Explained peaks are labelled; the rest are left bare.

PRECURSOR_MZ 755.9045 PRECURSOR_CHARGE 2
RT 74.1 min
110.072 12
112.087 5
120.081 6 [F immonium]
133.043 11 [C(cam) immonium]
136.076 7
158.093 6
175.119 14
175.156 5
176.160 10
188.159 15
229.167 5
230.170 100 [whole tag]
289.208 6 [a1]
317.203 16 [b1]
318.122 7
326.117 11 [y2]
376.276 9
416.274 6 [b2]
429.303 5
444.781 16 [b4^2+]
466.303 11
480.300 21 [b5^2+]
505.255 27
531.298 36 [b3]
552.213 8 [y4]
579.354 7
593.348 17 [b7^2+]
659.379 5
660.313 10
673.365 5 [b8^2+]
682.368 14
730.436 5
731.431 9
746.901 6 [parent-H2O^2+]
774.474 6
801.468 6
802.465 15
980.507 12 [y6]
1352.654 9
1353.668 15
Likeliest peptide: [TMT6plex]-SVDK[TMT6plex]APEC[Carbamidomethyl]F, 99%
Mods: a TMT 6/10/11-plex tag on the N-terminus, a TMT 6/10/11-plex tag on K4 and carbamidomethylation on C8
Chemical formula: C61[13C]8H109N13[15N]2O20S
Bond coverage: 7 of 8
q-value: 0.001
Precursor neutral mass: 1509.794 Da
Cleavage: one end was not made by the enzyme
Stretches of unproven order: P6-E7

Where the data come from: Taxonomy: Canis lupus familiaris. Experimental condition: material: blood plasma. Digestion of the proteins employed trypsin. Recorded on Q Exactive Plus.